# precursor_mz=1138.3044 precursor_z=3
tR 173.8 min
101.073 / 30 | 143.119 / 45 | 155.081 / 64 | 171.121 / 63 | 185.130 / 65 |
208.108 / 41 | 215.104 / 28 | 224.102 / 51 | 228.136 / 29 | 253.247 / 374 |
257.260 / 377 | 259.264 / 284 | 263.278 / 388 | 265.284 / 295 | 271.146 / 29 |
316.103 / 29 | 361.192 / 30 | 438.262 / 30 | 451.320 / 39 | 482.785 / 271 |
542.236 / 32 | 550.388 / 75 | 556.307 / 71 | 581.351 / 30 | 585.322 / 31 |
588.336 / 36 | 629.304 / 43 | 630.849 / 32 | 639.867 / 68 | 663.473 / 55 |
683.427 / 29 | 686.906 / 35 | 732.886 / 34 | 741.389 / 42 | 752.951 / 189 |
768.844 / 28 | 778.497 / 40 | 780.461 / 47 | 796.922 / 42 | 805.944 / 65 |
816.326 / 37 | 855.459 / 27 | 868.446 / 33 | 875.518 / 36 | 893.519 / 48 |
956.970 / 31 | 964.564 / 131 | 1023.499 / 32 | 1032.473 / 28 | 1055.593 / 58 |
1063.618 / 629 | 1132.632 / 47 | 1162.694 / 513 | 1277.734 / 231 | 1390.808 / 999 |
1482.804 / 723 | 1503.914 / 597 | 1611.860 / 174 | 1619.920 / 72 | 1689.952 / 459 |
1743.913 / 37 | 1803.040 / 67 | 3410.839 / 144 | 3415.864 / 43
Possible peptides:
#1 [TMTpro]-TISSSLAVVDLIDAIQPGC[Carbamidomethyl]INYDLVK[TMTpro] (prob. 99%)
Mods: a TMTpro tag on the N-terminus, carbamidomethylation on C19 and a TMTpro tag on K26; Matched intensity: 58%; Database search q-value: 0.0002; Order taken from the database: T1-L6, D13-A14, P17-I20, N21-Y22
Identified fragments:
b11: 1390.808
y10: 1482.804
b8: 1063.618
b12: 1503.914
b9: 1162.694
b14: 1689.952
b10: 1277.734
b7: 964.564
y2: 550.388
b15: 1803.040
internal-LA: 185.130
y11++: 805.944
internal-PG: 155.081
y6: 1055.593
y3: 663.473
b6: 893.519
parent-NH3+++: 1132.632
y11-H2O++: 796.922
y4: 778.497
y1: 451.320
b6-H2O: 875.518
y10-H2O++: 732.886
internal-PGC[Carbamidomethyl]IN: 542.236
internal-IN: 228.136
internal-VD: 215.104

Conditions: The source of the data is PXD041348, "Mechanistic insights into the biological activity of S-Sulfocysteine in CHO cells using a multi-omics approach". Sample organism: Cricetulus griseus. Recorded for this sample: run type: fraction series; strain: CHO-K1 GS; material: cells; extract: tryptic peptides, high pH reversed-phase fraction; fraction: fraction 4. The proteins underwent trypsin digestion. Spectrometer: timsTOF Pro.